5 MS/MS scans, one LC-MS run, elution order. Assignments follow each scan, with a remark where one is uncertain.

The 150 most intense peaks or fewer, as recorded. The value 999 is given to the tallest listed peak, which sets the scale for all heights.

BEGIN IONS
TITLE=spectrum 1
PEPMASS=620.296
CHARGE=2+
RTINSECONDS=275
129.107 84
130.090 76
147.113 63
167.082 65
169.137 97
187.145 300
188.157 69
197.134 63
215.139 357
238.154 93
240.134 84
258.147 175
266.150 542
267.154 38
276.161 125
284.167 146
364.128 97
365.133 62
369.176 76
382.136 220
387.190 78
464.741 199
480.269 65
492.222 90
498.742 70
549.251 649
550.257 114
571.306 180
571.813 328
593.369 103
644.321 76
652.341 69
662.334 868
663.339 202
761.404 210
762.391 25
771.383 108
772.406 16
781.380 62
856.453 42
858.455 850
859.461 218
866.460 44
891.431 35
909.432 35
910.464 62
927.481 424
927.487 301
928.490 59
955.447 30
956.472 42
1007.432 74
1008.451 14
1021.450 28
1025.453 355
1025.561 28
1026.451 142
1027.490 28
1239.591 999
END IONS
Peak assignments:
- y_1 +K, 147.113
- y_5, 549.251
- y_6 +L, 662.334
- y_7 +V, 761.404
- y_8 +P, 858.455
- y_9 +S[Phospho], 1025.453
- b_2 +TL, 215.139
- b_3 +S[Phospho], 382.136
- y_2-H2O, 258.147
- y_3-H2O, 387.190
- y_6-H2O, 644.321
- y_9-H3PO4, 927.481
- y_9-H2O, 1007.432
- b_3-H2O, 364.128
- b_6-H3PO4, 593.369
- b_9-H3PO4, 866.460
- a_2, 187.145
- parent-H3PO4^2, 571.306
- parent, 1239.591
- y_5 isotope, 550.257
- y_6 isotope, 663.339
- y_8 isotope, 859.461
- y_9-H3PO4 isotope, 928.490
- y_9 isotope, 1026.451
Peptide: TLS[Phospho]PVLGSEEK, confident, 99%
Measured neutral mass: 1238.577 Da

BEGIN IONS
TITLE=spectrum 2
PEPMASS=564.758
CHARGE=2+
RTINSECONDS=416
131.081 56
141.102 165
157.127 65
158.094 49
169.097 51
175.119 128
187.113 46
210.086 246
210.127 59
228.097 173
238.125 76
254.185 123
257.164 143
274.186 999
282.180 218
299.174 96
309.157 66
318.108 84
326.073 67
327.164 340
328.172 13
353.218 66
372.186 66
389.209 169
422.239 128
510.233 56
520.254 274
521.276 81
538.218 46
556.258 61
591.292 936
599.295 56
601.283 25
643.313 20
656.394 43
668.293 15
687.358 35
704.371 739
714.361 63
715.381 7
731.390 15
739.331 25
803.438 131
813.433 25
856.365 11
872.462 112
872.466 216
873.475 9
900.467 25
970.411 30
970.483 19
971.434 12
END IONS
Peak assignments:
- y_1 +R, 175.119
- y_2 +V, 274.186
- y_3 +D, 389.209
- y_4 +M, 520.254
- y_5 +A, 591.292
- y_6 +I, 704.371
- y_7 +V, 803.438
- b_3 +ASS[Phospho], 326.073
- b_5 +VI, 538.218
- y_1-NH3, 158.094
- y_2-NH3, 257.164
- y_3-NH3, 372.186
- y_6-NH3, 687.358
- y_8-H3PO4, 872.466
- b_3-H3PO4, 228.097
- b_4-H3PO4, 327.164
- a_2, 131.081
- a_5, 510.233
- AMD internal, 318.108
- y_8-H3PO4 isotope, 873.475
Peptide: ASS[Phospho]VIAMDVR, possible, 60%; alternatively AS[Phospho]SVIAMDVR, unlikely, 35%
The site of the modification is ambiguous.
Measured neutral mass: 1127.501 Da

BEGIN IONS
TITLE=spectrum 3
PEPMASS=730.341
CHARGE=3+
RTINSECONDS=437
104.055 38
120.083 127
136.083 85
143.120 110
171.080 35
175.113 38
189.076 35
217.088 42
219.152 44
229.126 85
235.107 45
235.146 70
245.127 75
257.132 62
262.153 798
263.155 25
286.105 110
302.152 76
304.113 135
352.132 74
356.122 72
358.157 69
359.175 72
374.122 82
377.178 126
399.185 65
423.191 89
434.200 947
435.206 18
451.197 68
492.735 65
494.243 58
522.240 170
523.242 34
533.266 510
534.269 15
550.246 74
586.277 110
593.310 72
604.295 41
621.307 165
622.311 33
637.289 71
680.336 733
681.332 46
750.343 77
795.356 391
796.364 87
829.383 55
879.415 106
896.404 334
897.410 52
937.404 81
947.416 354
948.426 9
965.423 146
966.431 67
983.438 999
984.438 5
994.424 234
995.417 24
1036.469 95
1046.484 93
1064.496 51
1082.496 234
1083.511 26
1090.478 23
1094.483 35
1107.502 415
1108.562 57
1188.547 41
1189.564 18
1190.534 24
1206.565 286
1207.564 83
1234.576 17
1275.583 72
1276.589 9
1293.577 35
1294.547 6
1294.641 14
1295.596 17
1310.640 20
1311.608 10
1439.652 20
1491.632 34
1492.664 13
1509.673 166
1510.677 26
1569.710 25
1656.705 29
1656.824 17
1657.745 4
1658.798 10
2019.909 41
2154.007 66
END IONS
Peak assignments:
- y_2 +SR, 262.153
- y_3 +D, 377.178
- y_4 +G, 434.200
- y_5 +V, 533.266
- y_6 +F, 680.336
- y_7 +D, 795.356
- y_8 +T, 896.404
- y_9 +S, 983.438
- y_10 +V, 1082.496
- y_12 +DL, 1310.640
- y_13 +E, 1439.652
- b_3 +GIM, 302.152
- b_4 +G, 359.175
- b_5 +Y, 522.240
- b_6 +V, 621.307
- b_7 +E, 750.343
- b_9 +ED, 994.424
- b_10 +L, 1107.502
- b_11 +V, 1206.565
- b_14 +STD, 1509.673
- y_2-NH3, 245.127
- y_9-H2O, 965.423
- y_10-H2O, 1064.496
- y_12-NH3, 1293.577
- b_11-H2O, 1188.547
- b_12-H2O, 1275.583
- a_2, 143.120
- a_5, 494.243
- a_6, 593.310
- STD-H2O internal, 286.105
- STD internal, 304.113
- MGY internal, 352.132
- EED internal, 374.122
- MGYV internal, 451.197
- immonium M, 104.055
- immonium F, 120.083
- y_2 isotope, 263.155
- y_4 isotope, 435.206
- b_5 isotope, 523.242
- y_5 isotope, 534.269
- b_6 isotope, 622.311
- y_7 isotope, 796.364
- y_8 isotope, 897.410
- y_9-H2O isotope, 966.431
- y_9 isotope, 984.438
- b_11 isotope, 1207.564
- b_12-H2O isotope, 1276.589
- b_14 isotope, 1510.677
Peptide: GIMGYVEEDLVSTDFVGDSR, confident, 99%
Measured neutral mass: 2188.001 Da

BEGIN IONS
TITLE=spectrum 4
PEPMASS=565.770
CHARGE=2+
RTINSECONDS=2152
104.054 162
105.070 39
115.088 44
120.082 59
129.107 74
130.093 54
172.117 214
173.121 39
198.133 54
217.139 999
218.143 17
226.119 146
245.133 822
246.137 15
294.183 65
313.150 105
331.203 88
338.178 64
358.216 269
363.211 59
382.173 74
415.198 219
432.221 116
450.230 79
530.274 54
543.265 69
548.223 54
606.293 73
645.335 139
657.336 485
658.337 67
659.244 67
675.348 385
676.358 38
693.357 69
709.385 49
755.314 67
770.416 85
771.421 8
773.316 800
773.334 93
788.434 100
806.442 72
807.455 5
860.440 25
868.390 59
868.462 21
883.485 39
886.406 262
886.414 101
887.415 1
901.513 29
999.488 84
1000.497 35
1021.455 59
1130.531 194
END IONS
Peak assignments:
- y_2 +FK, 294.183
- y_6, 773.316
- y_7 +L, 886.406
- y_8 +L, 999.488
- b_2 +ML, 245.133
- b_3 +L, 358.216
- y_4-H3PO4, 450.230
- y_5-NH3, 659.244
- y_6-H3PO4, 675.348
- y_6-H2O, 755.314
- y_6-H3PO4^2, 338.178
- y_7-H3PO4, 788.434
- y_7-H2O, 868.390
- y_8-H3PO4, 901.513
- a_2, 217.139
- parent, 1130.531
- PQ internal, 226.119
- PQS internal, 313.150
- immonium M, 104.054
- immonium F, 120.082
- a_2 isotope, 218.143
- b_2 isotope, 246.137
- y_7 isotope, 887.415
- y_8 isotope, 1000.497
Peptide: MLLPQSS[Phospho]FK, likely, 65%; alternatively MLLPQS[Phospho]SFK, unlikely, 30%
The site of the modification is ambiguous.
Measured neutral mass: 1129.525 Da

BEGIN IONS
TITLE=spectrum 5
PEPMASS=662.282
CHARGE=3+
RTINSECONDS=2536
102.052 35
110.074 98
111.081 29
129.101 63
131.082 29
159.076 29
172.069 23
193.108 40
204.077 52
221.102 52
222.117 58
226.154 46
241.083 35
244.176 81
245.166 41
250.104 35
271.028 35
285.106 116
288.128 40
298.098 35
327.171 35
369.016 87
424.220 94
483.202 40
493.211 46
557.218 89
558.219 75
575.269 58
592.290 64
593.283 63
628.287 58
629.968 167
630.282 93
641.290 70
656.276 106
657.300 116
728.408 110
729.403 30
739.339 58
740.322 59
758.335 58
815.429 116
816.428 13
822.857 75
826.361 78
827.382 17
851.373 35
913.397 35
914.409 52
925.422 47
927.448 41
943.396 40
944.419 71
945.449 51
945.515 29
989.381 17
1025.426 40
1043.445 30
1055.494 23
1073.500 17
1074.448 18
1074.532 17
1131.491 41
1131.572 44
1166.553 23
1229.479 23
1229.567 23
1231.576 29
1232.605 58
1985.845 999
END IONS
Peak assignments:
- y_6, 739.339
- y_7 +S, 826.361
- y_8 +S, 913.397
- b_2 +HM[Oxidation], 285.106
- b_5 +TNG, 557.218
- b_6 +V, 656.276
- b_9 +TGE, 943.396
- y_1-H2O, 129.101
- y_2-H2O, 226.154
- y_7-H3PO4, 728.408
- y_8-H3PO4, 815.429
- y_9-NH3, 1025.426
- y_10-H3PO4, 1073.500
- y_12-H3PO4, 1231.576
- b_2-CH4SO, 221.102
- b_12-NH3, 1229.479
- a_6, 628.287
- y_8-H3PO4 isotope, 816.428
Peptide: HM[Oxidation]TNGVTGEESSAKES[Phospho]PK, probable, 90%
Measured neutral mass: 1983.824 Da

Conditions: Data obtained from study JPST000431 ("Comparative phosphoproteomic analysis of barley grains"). The sample: organism: Hordeum vulgare; material: seed embryo; extract: phosphopeptide enrichment (HAMMOC). The peptides come from proteins digested with trypsin. Acquisition was done on TripleTOF 5600.